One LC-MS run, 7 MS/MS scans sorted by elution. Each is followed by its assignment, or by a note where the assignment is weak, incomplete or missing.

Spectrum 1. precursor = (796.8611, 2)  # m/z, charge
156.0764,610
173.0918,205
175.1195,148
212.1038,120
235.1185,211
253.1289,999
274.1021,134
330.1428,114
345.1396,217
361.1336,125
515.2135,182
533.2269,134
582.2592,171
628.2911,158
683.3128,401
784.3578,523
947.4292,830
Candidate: unidentified
Measured neutral mass: 1591.708 Da

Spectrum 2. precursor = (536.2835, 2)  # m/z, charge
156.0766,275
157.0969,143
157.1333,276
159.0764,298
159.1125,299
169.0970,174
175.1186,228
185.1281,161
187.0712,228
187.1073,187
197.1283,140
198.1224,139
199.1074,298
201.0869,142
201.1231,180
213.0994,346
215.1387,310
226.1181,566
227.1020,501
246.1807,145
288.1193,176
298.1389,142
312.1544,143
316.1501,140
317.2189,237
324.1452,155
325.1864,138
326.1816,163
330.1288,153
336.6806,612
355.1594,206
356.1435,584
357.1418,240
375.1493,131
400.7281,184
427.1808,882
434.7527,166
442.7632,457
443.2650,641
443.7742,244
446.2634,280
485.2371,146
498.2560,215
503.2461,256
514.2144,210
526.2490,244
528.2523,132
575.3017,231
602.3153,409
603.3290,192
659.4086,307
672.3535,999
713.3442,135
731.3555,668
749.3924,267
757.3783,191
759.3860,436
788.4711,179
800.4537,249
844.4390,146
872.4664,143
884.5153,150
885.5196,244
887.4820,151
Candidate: not identified
Measured neutral mass: 1070.552 Da
Seems to contain ions of: KTGESVELSPEEAVK (3+), giving 246.1807: y2, 317.2189: y3, 446.2634: y4, 503.2461: b5, 575.3017: y5, 602.3153: b6, 672.3535: y6, 731.3555: b7, 759.3860: y7, 844.4390: b8, 872.4664: y8

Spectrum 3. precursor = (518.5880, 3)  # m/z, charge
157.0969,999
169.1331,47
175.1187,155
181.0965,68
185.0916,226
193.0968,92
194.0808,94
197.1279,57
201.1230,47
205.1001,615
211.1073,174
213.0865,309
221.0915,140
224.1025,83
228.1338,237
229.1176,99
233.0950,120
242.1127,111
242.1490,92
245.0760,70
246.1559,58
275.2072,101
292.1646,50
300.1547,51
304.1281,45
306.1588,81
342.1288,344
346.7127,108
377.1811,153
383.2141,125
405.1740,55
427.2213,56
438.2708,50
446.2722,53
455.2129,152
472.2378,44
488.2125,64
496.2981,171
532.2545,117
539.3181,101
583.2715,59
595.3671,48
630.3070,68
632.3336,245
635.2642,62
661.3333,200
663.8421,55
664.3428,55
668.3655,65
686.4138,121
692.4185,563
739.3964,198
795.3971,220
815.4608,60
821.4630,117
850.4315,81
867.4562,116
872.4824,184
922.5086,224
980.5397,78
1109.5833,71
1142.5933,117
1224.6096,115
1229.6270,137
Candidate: no peptide assigned
Measured neutral mass: 1552.742 Da
Seems to contain ions of: VQPSGYTEPVLHAR (3+), giving 175.1187: y1, 228.1338: b2, 246.1559: y2, 383.2141: y3, 496.2981: y4, 595.3671: y5, 692.4185: y6, 821.4630: y7, 922.5086: y8, 1142.5933: y10, 1229.6270: y11

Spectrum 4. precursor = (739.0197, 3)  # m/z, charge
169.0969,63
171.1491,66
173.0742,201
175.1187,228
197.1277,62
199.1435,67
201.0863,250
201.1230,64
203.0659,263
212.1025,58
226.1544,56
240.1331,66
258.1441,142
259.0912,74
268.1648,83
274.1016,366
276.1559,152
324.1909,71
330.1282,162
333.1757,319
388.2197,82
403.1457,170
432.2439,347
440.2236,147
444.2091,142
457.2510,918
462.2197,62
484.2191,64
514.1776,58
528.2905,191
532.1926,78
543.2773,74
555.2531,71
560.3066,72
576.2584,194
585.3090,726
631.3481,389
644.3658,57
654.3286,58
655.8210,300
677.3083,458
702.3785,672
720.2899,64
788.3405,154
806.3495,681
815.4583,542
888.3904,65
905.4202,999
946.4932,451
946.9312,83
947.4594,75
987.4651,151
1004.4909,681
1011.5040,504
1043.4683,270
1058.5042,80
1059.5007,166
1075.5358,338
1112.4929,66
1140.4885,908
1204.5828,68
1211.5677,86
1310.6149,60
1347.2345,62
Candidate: none found
Measured neutral mass: 2214.037 Da

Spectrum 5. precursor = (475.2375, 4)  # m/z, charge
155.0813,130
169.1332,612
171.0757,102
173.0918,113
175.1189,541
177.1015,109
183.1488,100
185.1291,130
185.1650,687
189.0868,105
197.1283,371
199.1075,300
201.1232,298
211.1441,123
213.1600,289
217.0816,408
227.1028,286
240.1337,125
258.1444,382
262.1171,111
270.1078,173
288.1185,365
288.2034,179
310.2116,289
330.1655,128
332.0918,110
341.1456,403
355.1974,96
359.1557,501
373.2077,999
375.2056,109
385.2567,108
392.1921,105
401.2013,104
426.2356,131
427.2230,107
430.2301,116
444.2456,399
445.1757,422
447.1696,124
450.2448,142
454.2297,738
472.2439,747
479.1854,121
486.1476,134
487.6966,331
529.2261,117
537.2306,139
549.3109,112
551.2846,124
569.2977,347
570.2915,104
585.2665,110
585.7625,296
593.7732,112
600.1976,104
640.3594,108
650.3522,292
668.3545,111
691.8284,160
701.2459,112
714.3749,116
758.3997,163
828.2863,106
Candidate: no reliable match
Measured neutral mass: 1896.921 Da

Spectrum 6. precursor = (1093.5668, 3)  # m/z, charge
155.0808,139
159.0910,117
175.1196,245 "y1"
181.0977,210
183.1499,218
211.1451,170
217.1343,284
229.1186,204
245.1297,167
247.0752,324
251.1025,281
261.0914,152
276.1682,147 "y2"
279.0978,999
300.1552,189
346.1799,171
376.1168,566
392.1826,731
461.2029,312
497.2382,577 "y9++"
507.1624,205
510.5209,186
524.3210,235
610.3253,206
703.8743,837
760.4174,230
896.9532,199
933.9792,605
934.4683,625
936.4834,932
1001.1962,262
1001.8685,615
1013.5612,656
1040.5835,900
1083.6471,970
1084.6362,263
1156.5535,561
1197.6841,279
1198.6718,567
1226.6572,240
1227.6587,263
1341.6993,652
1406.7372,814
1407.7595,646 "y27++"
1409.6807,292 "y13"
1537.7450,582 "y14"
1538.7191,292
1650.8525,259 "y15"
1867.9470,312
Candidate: DSFDVGITAPDKILVGLKDFPGGTHAHDVTR
Chance of being right: 60%
Not ruled out: none
Measured neutral mass: 3277.679 Da

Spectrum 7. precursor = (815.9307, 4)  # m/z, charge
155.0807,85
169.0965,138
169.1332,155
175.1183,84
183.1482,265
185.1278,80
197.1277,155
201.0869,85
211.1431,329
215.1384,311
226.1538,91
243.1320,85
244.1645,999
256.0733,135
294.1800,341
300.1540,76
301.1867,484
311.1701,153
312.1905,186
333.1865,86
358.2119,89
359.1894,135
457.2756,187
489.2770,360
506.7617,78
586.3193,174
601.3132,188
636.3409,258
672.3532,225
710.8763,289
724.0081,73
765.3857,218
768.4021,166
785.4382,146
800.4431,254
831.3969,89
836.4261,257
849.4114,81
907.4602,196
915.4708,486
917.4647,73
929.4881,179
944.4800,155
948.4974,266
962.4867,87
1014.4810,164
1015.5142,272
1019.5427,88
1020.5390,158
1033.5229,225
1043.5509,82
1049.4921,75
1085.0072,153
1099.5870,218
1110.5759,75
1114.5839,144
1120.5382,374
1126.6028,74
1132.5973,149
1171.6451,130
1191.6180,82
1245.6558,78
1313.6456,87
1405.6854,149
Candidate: no peptide assigned
Measured neutral mass: 3259.694 Da
Seems to contain ions of: SGRPEQLFPLFAGLETLEGVGPK (3+), giving 244.1645: y2, 301.1867: y3, 457.2756: y5, 586.3193: y6, 768.4021: b7, 915.4708: b8, 929.4881: y9

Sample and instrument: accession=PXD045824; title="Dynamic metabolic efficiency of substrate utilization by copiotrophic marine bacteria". Species in the dataset: Alteromonas macleodii and Ruegeria pomeroyi DSS-3. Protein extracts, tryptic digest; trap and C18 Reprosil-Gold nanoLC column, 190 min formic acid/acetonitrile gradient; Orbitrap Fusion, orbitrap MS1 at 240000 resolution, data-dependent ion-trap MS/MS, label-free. Sample conditions: strain: DSS-3; material: cells; medium: acetate. The protease used was trypsin. Instrument of acquisition: Orbitrap Fusion.